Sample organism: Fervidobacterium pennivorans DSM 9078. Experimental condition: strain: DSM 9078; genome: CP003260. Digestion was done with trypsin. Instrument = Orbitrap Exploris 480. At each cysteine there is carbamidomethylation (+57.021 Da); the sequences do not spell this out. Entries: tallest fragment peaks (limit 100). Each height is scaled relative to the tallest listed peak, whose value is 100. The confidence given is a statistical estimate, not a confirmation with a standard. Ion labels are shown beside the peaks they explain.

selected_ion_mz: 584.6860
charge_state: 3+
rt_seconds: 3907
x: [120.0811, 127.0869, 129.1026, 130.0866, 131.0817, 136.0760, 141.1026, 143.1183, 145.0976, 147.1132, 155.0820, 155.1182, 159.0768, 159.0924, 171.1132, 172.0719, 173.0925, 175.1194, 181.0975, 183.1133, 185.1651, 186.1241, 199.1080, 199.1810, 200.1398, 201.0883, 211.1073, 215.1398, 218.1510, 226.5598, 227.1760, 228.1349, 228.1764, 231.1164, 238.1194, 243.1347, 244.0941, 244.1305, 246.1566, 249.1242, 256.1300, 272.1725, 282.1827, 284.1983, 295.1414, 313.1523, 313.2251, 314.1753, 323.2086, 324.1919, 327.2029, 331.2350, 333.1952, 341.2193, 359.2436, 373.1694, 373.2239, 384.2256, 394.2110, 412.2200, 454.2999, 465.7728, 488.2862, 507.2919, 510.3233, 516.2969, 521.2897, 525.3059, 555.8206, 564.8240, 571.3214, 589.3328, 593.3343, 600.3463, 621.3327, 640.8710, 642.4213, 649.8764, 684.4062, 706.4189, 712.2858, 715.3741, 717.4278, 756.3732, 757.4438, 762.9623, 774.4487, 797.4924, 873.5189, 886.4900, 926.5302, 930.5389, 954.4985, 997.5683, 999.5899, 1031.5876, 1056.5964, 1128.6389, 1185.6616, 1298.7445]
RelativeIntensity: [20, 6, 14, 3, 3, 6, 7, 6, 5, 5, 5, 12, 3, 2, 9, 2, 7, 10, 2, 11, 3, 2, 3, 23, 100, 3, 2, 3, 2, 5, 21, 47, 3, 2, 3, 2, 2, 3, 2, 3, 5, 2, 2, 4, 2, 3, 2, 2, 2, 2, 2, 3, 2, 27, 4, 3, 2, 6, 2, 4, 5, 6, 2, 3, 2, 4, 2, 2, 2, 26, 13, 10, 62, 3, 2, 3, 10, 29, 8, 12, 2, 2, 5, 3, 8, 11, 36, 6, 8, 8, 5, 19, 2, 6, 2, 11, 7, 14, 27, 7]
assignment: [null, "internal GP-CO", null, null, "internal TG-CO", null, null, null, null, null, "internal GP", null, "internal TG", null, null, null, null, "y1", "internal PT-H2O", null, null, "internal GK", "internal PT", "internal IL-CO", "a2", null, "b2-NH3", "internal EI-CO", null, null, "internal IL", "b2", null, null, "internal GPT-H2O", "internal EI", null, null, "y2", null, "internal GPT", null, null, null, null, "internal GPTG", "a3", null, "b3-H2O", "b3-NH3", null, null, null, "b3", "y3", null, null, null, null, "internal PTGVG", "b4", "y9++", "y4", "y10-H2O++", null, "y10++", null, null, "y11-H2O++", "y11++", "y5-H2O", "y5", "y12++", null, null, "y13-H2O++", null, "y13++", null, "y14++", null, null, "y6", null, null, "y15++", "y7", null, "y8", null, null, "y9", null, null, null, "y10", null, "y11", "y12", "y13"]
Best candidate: NILLIGPTGVGKTEIAR
Confidence: 0.99
PTMs: none
Molecular formula: C78H138N22O23
Share of listed intensity explained: 71%
Bonds covered: 15 of 16
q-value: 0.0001
Source protein: ATP-dependent protease ATPase subunit HslU (hslU, H9UA01)
Residues: 61-77
Protein's organism: Fervidobacterium pennivorans
Order not shown by the fragments: N1-I2
Apparently also in the isolation window: LGLEDPTIIAK (2+), giving y1 147.11, b2 171.11, y2 218.15, b3 284.20, y3 331.24, y6 642.42, y7 757.44, y8 886.49, y10 1056.60